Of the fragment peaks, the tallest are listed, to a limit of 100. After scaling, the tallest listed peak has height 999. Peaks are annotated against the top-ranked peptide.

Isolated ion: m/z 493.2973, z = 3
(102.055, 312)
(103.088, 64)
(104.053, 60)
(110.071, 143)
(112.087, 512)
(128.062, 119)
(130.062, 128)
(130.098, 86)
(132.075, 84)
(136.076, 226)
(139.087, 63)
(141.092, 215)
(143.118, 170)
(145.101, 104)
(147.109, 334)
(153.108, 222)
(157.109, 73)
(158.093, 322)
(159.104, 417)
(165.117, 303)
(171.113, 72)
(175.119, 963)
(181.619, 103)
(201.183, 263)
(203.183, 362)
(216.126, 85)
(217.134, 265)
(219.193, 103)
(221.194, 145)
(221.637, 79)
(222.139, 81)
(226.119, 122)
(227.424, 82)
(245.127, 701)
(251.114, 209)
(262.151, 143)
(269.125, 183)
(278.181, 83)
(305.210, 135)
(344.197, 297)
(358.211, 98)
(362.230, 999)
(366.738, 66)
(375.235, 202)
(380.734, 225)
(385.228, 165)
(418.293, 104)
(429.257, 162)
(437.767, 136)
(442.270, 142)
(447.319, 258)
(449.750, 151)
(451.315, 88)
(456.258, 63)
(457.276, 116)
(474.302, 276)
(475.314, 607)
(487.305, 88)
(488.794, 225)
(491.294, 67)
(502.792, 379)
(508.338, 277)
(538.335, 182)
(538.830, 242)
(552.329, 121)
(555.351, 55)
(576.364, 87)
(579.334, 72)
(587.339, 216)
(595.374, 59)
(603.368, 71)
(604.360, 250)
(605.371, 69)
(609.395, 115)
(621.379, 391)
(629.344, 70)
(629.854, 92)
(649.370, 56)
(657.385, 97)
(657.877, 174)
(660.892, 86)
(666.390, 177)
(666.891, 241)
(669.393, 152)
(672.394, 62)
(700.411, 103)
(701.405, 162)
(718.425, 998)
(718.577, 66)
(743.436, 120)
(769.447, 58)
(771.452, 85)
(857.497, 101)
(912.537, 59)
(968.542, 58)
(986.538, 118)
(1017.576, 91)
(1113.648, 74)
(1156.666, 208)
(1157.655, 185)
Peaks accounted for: y1 +R = 175.119, y2 +S = 262.151, y3 +L = 375.235, y4 +V = 474.302, y5 +F = 621.379, y6 +P = 718.425, y7(2+) +R = 437.767, b1 +[+304.2054]-G = 362.230, b2 +I = 475.314, b3 +E = 604.360, b4(2+) +R = 380.734, b5(2+) +P = 429.257, b6(2+) +F = 502.792, b7(2+) +V = 552.329, y1-H2O = 157.109, y1-NH3 = 158.093, y2-NH3 = 245.127, y3-NH3 = 358.211, y4-NH3 = 457.276, y5-H2O = 603.368, y6-H2O = 700.411, y6-NH3 = 701.405, y7-NH3 = 857.497, y8-NH3 = 986.538, b4-NH3 = 743.436, a2 = 447.319, a3 = 576.364, internal PFV = 344.197, E immonium = 102.055, R-NH3 immonium = 112.087, tag ion = 305.210
Best hit: [+304.2054]-GIERPFVLSR
Assignment confidence: 99%
Modified residues: an iTRAQ 8-plex tag on the N-terminus; Formula: C60[13C]7H112N19[15N]O17; Calculated mass: 1476.8720 Da; Precursor error: -1.3 ppm; Matched intensity: 50%; Cleavages seen: 9 of 9; Neutral mass: 1476.870 Da; Termini: one end was not made by the enzyme; Order taken from the database: none

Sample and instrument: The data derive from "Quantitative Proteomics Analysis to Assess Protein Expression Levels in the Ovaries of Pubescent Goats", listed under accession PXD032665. The biological source of the sample is Capra hircus. The sample: strain: Anhui white goat; material: ovary; itraq mix: prepubertal and pubertal ovaries. Protein cleavage by trypsin. Acquisition was done on Q Exactive HF.